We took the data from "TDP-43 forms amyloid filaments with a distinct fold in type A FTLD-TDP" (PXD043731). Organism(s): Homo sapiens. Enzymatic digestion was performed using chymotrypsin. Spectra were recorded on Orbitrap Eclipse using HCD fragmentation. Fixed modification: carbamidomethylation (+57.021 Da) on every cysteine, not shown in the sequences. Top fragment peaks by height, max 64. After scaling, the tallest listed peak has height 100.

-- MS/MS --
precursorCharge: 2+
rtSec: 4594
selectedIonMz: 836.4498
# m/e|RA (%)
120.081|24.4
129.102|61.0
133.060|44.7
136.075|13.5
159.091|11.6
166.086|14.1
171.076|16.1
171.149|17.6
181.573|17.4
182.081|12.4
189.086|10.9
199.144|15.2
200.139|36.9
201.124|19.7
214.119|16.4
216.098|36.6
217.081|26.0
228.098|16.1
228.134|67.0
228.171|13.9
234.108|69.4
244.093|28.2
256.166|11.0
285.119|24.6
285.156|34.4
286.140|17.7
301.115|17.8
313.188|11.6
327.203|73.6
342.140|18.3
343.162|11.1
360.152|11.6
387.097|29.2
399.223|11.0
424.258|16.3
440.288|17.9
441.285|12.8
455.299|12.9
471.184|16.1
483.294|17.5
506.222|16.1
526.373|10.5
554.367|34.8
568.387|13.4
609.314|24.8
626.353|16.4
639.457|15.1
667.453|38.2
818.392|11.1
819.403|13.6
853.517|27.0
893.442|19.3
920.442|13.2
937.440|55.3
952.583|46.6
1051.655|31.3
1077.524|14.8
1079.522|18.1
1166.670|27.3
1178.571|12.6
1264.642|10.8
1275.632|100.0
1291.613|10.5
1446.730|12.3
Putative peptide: VKVNIIGEVVDQGSTN (prob. 0.99)
Modifications: none
Precursor error: +0.7 ppm
Matched intensity: 41%
Bonds covered: 10 of 15
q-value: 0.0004
Protein: Gamma-adducin (ADD3, Q9UEY8)
Neutral mass: 1670.885 Da
Termini: one end was not made by the enzyme
Residues the ladder does not order: V1-K2, V3-N4, G7-E8, Q12-S14
What each peak is: 327.203 = internal VNI, 234.108 = y2, 952.583 = b9, 133.060 = y1, 667.453 = b6, 216.098 = y2-H2O, 554.367 = b5, 1051.655 = b10, 1166.670 = b11, 853.517 = b8, 217.081 = y2-NH3, 440.288 = internal VNII, 301.115 = internal DQG, 286.140 = internal GEV, 424.258 = b4-NH3, 506.222 = y5, 639.457 = a6, 228.171 = b2, 455.299 = internal KVNI, 441.285 = b4, 360.152 = y4-H2O, 343.162 = internal VDQ, 399.223 = internal IGEV, 526.373 = a5